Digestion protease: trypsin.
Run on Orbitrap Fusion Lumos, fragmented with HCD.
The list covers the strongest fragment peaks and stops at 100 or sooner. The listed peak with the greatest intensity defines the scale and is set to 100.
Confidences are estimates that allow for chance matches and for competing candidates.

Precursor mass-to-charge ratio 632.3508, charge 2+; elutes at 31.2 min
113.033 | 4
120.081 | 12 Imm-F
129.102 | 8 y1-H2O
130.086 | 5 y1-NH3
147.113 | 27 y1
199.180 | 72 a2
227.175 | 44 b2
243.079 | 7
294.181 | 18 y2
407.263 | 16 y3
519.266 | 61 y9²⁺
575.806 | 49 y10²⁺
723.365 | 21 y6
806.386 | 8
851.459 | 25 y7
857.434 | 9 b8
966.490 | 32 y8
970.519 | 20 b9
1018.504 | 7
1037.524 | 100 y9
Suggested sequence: LLADKNSDLFK 99%
Modified residues: none; Formula: C57H94N14O18; Theoretical neutral mass: 1262.6871 Da; Backbone bonds with an ion: 8 of 10; Observed mass: 1262.687 Da